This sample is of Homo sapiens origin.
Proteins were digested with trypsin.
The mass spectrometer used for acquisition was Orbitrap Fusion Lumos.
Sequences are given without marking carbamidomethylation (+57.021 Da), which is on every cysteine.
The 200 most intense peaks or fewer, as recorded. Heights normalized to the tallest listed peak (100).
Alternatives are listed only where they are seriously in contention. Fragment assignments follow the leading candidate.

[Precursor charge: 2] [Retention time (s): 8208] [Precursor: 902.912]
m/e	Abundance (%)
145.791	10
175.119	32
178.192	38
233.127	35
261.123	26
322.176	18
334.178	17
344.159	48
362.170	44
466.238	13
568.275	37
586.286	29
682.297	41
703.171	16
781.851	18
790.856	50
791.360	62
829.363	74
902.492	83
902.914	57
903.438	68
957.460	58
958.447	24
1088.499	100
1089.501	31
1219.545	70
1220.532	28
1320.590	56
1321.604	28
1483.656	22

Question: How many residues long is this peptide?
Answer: It has 14 residues.

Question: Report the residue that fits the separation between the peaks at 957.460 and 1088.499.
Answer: The gap comes to 131.039. The residue that fits is methionine (M), residue mass 131.040.

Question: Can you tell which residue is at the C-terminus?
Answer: Arginine, symbol R.

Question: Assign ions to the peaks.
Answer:
  175.119 y_1 +R
  682.297 y_5
  829.363 y_6 +F
  957.460 y_7 +K
  1088.499 y_8 +M
  1219.545 y_9 +M
  1320.590 y_10 +T
  1483.656 y_11 +Y
  790.856 y_12 2+ +P
  322.176 b_3 +(pyro)-QIP
  586.286 b_5 +YT
  781.851 y_12-H2O 2+
  568.275 b_5-H2O
  958.447 b_8-H2O
  902.914 precursor 2+
  233.127 int(PY-CO)
  261.123 int(PY)
  344.159 int(PYT-H2O)
  362.170 int(PYT)
  791.360 y_12 2+ 13C
  1089.501 y_8 13C
  1321.604 y_10 13C

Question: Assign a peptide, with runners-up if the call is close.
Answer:
1. (pyro)-QIPYTMMKFACFER (confidence 99%)

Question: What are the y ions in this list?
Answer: y1, y5, y6, y7, y8, y9, y10, y11 and y12.

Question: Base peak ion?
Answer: m/z 1088.499 is labelled y_8, which refers to the last 8 residues (MKFACFER), charge 1+.

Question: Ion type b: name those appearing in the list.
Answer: b3 and b5.